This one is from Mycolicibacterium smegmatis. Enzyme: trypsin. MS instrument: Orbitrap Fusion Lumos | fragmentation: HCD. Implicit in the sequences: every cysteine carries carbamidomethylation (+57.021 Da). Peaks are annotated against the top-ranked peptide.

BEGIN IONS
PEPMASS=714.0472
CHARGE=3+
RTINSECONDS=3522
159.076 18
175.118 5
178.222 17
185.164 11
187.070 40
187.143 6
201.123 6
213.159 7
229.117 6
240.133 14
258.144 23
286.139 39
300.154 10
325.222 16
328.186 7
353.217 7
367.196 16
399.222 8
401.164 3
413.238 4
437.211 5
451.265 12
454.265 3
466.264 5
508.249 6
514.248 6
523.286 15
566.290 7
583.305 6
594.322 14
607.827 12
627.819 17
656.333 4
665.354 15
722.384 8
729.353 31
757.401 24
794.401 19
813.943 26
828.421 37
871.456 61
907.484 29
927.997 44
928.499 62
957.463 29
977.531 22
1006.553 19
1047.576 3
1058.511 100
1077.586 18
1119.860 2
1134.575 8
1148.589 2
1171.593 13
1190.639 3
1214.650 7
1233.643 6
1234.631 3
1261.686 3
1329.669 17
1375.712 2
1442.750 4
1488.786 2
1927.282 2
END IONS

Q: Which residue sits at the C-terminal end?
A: That is lysine (K).

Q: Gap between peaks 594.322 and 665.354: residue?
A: The spacing of 71.032 matches alanine (A), whose residue mass is 71.037.

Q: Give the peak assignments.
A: 367.20 = y3 +GYK, 466.26 = y4 +V, 523.29 = y5 +G, 594.32 = y6 +A, 665.35 = y7 +A, 794.40 = y8 +E, 907.48 = y9 +I, 1006.55 = y10 +V, 1077.59 = y11 +A, 1214.65 = y12 +H, 607.83 = y12²⁺, 1329.67 = y13 +D, 1442.75 = y14 +L, 757.40 = y15²⁺ +A, 813.94 = y16²⁺ +I, 871.46 = y17²⁺ +D, 928.00 = y18²⁺ +I, 977.53 = y19²⁺ +V, 187.07 = b2 +GE, 286.14 = b3 +V, 399.22 = b4 +I, 514.25 = b5 +D, 1134.58 = b11, 1233.64 = b12 +V, 656.33 = y13-H2O²⁺, 159.08 = a2, 258.14 = a3, 185.16 = internal VI-CO, 201.12 = internal EV-CO, 213.16 = internal VI, 229.12 = internal EV, 300.15 = internal DIA, 328.19 = internal VID, 413.24 = internal IDIA, 437.21 = internal ALDH, 928.50 = y18²⁺ isotope

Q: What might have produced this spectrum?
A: GEVIDIALDHAVIEAAGVGYK
Probability correct: 99%
Other candidates: none found

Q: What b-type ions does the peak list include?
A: b2, b3, b4, b5, b11 and b12.

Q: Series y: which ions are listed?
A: y3, y4, y5, y6, y7, y8, y9, y10, y11, y12, y13, y14, y15, y16, y17, y18 and y19.